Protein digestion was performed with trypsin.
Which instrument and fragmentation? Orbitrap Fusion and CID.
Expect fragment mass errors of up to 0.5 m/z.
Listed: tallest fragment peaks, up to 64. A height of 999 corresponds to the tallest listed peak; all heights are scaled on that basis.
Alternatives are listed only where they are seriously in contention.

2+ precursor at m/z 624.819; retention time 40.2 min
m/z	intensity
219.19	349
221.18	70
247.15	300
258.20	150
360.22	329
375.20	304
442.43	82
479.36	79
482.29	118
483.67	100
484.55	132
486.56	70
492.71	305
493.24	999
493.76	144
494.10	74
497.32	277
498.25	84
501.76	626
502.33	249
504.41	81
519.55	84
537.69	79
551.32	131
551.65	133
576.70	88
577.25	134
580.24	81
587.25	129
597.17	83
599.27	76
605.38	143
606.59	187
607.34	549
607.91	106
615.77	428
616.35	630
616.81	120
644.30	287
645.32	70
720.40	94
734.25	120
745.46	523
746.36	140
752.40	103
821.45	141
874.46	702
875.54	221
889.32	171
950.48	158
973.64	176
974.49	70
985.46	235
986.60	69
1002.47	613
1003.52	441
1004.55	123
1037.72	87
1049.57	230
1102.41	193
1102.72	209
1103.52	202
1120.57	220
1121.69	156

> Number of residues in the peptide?
10 amino acid residues.

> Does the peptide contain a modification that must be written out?
The answer is no.

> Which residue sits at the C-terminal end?
Lysine, i.e. K.

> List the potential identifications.
FVQETFHNVK, confident

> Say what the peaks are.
{"219.19": "a2", "247.15": "b2", "360.22": "y3", "375.20": "b3", "479.36": "y4-H2O", "497.32": "y4", "498.25": "y4 isotope", "501.76": "y8++", "551.32": "y9++", "587.25": "b5-H2O", "605.38": "b5", "615.77": "parent-H2O++", "644.30": "y5", "645.32": "y5 isotope", "745.46": "y6", "746.36": "y6 isotope", "752.40": "b6", "874.46": "y7", "875.54": "y7 isotope", "889.32": "b7", "985.46": "b8-H2O or y8-NH3", "1002.47": "y8", "1102.41": "b9"}

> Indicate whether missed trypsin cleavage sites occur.
Missed cleavages: none.

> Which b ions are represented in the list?
b2, b3, b5, b6, b7 and b9.

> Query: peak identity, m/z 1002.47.
m/z 1002.47 is assigned as y8, that is, the last 8 residues (QETFHNVK), charge 1+.